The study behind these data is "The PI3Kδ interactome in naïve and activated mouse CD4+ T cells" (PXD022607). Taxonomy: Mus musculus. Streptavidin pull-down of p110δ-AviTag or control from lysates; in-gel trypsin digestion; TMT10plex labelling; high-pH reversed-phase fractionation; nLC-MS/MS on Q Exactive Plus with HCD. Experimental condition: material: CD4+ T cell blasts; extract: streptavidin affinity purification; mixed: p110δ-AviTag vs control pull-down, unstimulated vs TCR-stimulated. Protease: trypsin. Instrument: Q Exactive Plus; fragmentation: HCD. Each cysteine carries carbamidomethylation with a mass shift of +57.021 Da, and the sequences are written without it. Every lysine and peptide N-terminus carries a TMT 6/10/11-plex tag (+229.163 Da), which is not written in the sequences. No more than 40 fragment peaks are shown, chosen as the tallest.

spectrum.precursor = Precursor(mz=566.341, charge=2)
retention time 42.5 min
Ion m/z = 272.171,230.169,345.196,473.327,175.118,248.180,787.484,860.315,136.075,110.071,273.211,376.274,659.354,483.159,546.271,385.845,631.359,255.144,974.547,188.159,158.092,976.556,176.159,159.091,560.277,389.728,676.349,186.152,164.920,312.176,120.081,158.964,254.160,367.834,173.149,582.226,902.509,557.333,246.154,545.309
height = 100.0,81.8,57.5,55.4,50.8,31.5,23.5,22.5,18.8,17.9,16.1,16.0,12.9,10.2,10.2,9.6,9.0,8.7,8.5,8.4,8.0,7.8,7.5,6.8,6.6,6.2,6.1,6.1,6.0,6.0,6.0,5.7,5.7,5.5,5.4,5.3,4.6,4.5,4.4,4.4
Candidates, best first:
  N[Deamidated]GGSIPK, 80%
  DAATAPK, 20%
Different peptides fit this precursor.
Fragment ions (first sequence): 230.17 -> cleaved tag | 345.20 -> b1+ | 473.33 -> y2+ | 787.48 -> y6+ | 376.27 -> y1+ | 659.35 -> b5+ | 546.27 -> b4+ | 631.36 -> a5+ | 557.33 -> p-H2O++